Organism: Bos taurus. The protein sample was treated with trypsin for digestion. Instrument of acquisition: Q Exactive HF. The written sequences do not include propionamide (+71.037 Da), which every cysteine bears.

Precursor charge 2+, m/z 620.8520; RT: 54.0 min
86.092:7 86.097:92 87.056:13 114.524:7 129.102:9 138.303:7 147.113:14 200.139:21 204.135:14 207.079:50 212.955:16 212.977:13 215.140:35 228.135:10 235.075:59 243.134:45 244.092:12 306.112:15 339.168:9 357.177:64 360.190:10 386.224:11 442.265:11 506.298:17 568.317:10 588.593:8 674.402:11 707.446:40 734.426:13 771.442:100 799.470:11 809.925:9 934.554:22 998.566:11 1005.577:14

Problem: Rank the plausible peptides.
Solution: {"IENLPPM[Oxidation]IIGK": "99%"}

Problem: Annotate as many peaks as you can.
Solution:
86.097	imm. L/I
87.056	imm. N
129.102	y1-H2O
147.113	y1
200.139	int. NL-CO
204.135	y2
215.140	a2
228.135	int. NL
243.134	b2
244.092	int. EN
339.168	b3-H2O
357.177	b3
386.224	y7(2+)
568.317	int. PPM[Oxidation]II
707.446	y7-CH4SO
771.442	y7
998.566	y9

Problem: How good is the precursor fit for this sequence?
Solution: Theoretical m/z = 620.8521, thus error = -0.2 ppm.

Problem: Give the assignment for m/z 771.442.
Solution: The identity of the m/z 771.442 peak is y7: the last 7 residues (PPMIIGK), charge 1+.